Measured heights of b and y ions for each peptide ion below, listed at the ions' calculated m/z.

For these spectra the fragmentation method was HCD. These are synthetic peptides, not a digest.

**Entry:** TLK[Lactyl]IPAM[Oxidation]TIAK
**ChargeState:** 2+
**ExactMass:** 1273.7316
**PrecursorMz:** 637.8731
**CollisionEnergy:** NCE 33
"ProductMz","Rel. Int.","annotation"
"747.407","1.000","y7"
"415.255","0.611","b3"
"860.491","0.259","y8"
"1060.607","0.150","y9"
"215.139","0.098","b2"
"147.113","0.083","y1"
"1057.596","0.053","b9"
"374.207","0.041","y7 2+"
"528.339","0.037","b4"
"579.317","0.035","y5"
"432.282","0.034","y4"
"650.354","0.030","y6"
"218.150","0.026","y2"
"331.234","0.016","y3"
"843.464","0.013","b7"
"422.236","0.013","b7 2+"

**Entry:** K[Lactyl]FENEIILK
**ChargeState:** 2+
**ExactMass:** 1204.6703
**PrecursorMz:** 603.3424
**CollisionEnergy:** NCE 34
"ProductMz","Rel. Int.","annotation"
"858.493","1.000","y7"
"1005.562","0.699","y8"
"147.113","0.699","y1"
"260.197","0.645","y2"
"720.320","0.416","b5"
"373.281","0.394","y3"
"729.451","0.306","y6"
"348.192","0.291","b2"
"477.234","0.202","b3"
"833.404","0.165","b6"
"486.365","0.154","y4"
"615.408","0.083","y5"
"591.277","0.066","b4"
"946.488","0.052","b7"

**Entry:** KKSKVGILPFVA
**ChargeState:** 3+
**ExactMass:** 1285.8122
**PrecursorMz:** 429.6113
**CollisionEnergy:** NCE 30
"ProductMz","Rel. Int.","annotation"
"549.855","1.000","b10 2+"
"476.321","0.630","b9 2+"
"427.795","0.350","b8 2+"
"129.102","0.240","b2 2+"
"854.582","0.170","b8"
"189.123","0.150","y2"
"599.390","0.100","b11 2+"
"741.498","0.060","b7"
"1098.703","0.040","b10"
"815.503","0.030","y8"
"571.393","0.020","b5"
"371.253","0.010","b7 2+"
"472.324","0.010","b4"
"716.434","0.010","y7"

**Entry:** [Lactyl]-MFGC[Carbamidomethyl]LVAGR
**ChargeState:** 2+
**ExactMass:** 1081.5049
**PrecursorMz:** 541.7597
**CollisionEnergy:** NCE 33
"ProductMz","Rel. Int.","annotation"
"402.246","1.000","y4"
"515.330","0.985","y5"
"303.178","0.866","y3"
"732.382","0.678","y7"
"351.137","0.389","b2"
"232.140","0.382","y2"
"175.119","0.299","y1"
"408.159","0.268","b3"
"204.069","0.187","b1"
"366.695","0.124","y7 2+"
"201.627","0.022","y4 2+"

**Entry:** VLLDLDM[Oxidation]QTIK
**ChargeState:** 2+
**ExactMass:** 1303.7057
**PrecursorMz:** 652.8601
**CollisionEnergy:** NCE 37
"ProductMz","Rel. Int.","annotation"
"213.160","1.000","b2"
"979.477","0.370","y8"
"751.365","0.300","y6"
"864.450","0.250","y7"
"636.339","0.220","y5"
"361.245","0.200","y3"
"1092.561","0.200","y9"
"147.113","0.160","y1"
"489.303","0.130","y4"
"260.197","0.090","y2"
"441.271","0.060","b4"
"1205.645","0.030","y10"
"326.244","0.020","b3"
"432.728","0.010","y7 2+"
"944.476","0.010","b8"

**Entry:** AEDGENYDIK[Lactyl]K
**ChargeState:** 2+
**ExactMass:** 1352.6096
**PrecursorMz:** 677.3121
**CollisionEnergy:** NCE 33
"ProductMz","Rel. Int.","annotation"
"347.229","1.000","y2"
"1153.537","0.773","y9"
"201.087","0.686","b2"
"852.446","0.532","y6"
"575.340","0.440","y4"
"1038.510","0.440","y8"
"460.313","0.347","y3"
"738.403","0.331","y5"
"147.113","0.266","y1"
"316.114","0.165","b3"
"981.489","0.148","y7"
"373.135","0.074","b4"
"502.178","0.043","b5"
"1282.580","0.028","y10"
"616.221","0.013","b6"
"577.272","0.013","y9 2+"
"641.794","0.010","y10 2+"

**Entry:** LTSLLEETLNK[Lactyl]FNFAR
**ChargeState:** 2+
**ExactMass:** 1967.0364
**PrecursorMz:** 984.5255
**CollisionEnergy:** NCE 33
"ProductMz","Rel. Int.","annotation"
"1440.712","1.000","y11"
"1311.669","0.721","y10"
"1182.627","0.665","y9"
"968.495","0.640","y7"
"1553.796","0.516","y12"
"1081.579","0.437","y8"
"654.336","0.307","y5"
"507.267","0.253","y4"
"854.452","0.241","y6"
"302.171","0.205","b3"
"415.255","0.175","b4"
"175.119","0.173","y1"
"215.139","0.161","b2"
"393.224","0.141","y3"
"246.156","0.112","y2"
"1753.912","0.081","y14"
"528.339","0.052","b5"
"1666.880","0.048","y13"
"1314.715","0.031","b11"
"657.382","0.019","b6"
"887.472","0.014","b8"
"786.424","0.012","b7"